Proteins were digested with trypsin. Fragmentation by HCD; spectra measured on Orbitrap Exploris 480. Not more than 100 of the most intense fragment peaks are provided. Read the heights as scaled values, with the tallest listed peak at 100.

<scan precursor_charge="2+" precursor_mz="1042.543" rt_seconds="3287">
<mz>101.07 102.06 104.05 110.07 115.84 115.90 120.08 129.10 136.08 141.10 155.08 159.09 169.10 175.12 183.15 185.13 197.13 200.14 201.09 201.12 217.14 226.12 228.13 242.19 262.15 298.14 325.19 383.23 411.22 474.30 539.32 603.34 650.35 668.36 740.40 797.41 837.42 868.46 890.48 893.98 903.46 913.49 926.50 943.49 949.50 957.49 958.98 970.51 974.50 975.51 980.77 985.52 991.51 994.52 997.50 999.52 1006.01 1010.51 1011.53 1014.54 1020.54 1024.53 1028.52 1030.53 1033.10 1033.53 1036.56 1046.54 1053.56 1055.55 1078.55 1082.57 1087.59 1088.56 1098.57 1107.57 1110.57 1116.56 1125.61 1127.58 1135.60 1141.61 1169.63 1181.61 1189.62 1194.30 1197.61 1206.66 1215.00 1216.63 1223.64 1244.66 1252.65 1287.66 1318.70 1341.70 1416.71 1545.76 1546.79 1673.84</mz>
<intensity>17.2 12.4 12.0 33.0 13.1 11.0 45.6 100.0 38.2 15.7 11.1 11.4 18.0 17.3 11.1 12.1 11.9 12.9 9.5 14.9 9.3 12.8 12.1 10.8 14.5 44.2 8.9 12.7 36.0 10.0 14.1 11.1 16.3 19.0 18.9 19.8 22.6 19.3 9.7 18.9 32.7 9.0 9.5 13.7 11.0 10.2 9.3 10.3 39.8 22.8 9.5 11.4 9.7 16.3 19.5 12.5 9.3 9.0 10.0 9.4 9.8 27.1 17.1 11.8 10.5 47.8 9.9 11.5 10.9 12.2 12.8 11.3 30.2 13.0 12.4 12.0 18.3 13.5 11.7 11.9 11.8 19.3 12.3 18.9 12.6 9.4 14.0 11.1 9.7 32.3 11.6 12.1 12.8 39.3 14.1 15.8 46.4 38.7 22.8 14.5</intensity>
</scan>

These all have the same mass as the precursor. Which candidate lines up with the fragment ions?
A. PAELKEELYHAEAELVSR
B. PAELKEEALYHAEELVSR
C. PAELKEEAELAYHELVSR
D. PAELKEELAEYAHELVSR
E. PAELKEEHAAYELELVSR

C: PAELKEEAELAYHELVSR.

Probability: 99%
Assigned peaks:
- y1, 175.12
- y2, 262.15
- y4, 474.30
- y5, 603.34
- y6, 740.40
- y7, 903.46
- y8, 974.50
- y9, 1087.59
- y10, 1216.63
- y11, 1287.66
- y12, 1416.71
- y13, 1545.76
- y14, 1673.84
- y14 2+, 837.42
- y15 2+, 893.98
- b2, 169.10
- b3, 298.14
- b4, 411.22
- b5, 539.32
- b6, 668.36
- b7, 797.41
- b8, 868.46
- b10, 1110.57
- b11, 1181.61
- y8-NH3, 957.49
- y16-H2O 2+, 949.50
- y17-NH3 2+, 985.52
- b6-H2O, 650.35
- a2, 141.10
- a4, 383.23
- a10, 1082.57
- precursor-H2O 2+, 1033.53
- LA internal, 185.13
- AE internal, 201.09
- LK internal, 242.19
- imm. E, 102.06
- imm. H, 110.07
- imm. Y, 136.08